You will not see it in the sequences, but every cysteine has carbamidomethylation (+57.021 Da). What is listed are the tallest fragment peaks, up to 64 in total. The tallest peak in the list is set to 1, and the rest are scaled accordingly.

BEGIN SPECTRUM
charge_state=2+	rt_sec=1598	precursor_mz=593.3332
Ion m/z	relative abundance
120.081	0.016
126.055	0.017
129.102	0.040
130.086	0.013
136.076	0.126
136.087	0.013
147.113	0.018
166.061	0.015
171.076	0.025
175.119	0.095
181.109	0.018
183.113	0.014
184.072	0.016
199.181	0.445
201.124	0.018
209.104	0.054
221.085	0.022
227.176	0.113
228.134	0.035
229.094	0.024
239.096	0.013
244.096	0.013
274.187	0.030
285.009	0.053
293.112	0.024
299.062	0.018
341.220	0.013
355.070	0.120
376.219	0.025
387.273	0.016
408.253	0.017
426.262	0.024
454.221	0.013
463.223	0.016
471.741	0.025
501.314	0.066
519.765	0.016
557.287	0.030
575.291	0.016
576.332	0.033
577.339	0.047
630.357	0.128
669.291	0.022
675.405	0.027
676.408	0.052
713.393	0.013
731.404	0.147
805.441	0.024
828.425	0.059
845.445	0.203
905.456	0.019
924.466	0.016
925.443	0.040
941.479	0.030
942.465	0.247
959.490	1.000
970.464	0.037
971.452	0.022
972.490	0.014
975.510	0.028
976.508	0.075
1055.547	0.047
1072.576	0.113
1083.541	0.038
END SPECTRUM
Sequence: IINNTENLVR (prob. 99%)
Chemical formula: C50H88N16O17; Mass error: +0.4 ppm; Intensity explained: 68%; Bonds covered: 9 of 9; Taxon: Homo sapiens; Measured neutral mass: 1184.652 Da; Residues the ladder does not order: none
Marked peaks: y1 (175.119) | a2 (199.181) | b2 (227.176) | int(IN) (228.134) | int(NN) (229.094) | y2 (274.187) | b3 (341.220) | y3 (387.273) | y8-NH3^2 (471.741) | y4 (501.314) | y5 (630.357) | y6-H2O (713.393) | y6 (731.404) | y7-NH3 (828.425) | y7 (845.445) | y8-H2O (941.479) | y8-NH3 (942.465) | y8 (959.490) | y9-NH3 (1055.547) | y9 (1072.576)

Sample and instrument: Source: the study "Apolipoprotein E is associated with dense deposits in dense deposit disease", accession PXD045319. Material from Homo sapiens was analysed. Digestion enzyme: trypsin.